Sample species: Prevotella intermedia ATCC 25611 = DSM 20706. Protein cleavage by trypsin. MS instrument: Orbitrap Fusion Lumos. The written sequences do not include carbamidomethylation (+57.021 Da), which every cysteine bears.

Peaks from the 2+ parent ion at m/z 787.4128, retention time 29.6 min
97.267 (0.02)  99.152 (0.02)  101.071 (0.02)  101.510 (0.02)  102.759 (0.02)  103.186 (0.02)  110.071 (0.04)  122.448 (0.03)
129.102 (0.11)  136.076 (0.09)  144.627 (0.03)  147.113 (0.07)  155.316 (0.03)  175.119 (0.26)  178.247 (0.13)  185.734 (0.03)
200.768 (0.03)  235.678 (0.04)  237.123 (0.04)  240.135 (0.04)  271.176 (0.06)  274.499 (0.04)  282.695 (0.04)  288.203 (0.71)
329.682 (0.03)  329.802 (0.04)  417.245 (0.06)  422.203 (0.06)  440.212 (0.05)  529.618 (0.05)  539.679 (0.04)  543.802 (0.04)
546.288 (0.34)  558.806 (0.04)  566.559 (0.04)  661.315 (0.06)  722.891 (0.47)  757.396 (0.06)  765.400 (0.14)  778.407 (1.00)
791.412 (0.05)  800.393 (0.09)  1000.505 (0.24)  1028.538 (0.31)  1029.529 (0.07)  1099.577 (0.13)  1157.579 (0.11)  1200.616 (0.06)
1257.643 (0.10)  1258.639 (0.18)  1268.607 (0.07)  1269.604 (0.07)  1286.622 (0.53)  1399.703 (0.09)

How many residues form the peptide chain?
The peptide has 14 residues.

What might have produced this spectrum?
EGIGTVTVRDEELR [99%]

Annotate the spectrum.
{"p-H2O^2": 778.407, "y(2)": 288.203, "b(12)": 1286.622, "y(13)^2": 722.891, "y(4)": 546.288, "b(10)": 1028.538, "y(1)": 175.119, "y(8)-NH3": 1000.505, "y(9)-NH3": 1099.577, "b(11)": 1157.579, "y(11)-NH3": 1257.643, "b(13)": 1399.703, "y(6)-NH3": 800.393, "b(12)-NH3": 1269.604, "b(12)-H2O": 1268.607, "y(5)": 661.315, "y(3)": 417.245, "y(10)-NH3": 1200.616, "y(2)-NH3": 271.176, "b(5)-H2O": 440.212, "y(9)^2": 558.806}

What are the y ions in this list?
y1, y2, y3, y4, y5, y9 and y13.